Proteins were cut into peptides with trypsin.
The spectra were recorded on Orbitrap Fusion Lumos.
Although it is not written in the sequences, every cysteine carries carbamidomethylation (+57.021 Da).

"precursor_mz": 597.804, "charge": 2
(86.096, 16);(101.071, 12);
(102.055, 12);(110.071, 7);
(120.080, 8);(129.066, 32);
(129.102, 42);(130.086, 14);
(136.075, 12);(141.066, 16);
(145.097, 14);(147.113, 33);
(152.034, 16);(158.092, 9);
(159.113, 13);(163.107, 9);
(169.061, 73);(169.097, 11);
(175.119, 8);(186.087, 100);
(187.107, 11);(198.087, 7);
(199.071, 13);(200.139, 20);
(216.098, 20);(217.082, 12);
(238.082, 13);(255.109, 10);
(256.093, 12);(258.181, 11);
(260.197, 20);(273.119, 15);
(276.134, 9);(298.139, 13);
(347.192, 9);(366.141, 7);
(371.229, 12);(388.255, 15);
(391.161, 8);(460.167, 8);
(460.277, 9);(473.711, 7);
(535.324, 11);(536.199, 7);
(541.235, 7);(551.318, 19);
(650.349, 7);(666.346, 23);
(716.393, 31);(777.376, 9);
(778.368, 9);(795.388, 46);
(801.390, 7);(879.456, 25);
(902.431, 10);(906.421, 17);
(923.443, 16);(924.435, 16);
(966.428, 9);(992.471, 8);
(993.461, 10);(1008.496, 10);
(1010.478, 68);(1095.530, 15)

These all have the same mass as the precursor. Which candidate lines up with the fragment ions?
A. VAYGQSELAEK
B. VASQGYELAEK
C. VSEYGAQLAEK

Best fit: C
Matching the b and y ions to the spectrum gives 4 for A, 4 for B and 8 for C.

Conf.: confident, 99%
Peak annotations:
129.102,y1-H2O
147.113,y1
716.393,y7
879.456,y8
86.096,imm(L/I)
1095.530,y10
130.086,y1-NH3
159.113,a2
298.139,b3-H2O
136.075,imm(Y)
102.055,imm(E)
101.071,imm(Q)
187.107,b2
169.097,b2-H2O
902.431,b9-NH3
1008.496,y9
347.192,y3
460.277,y4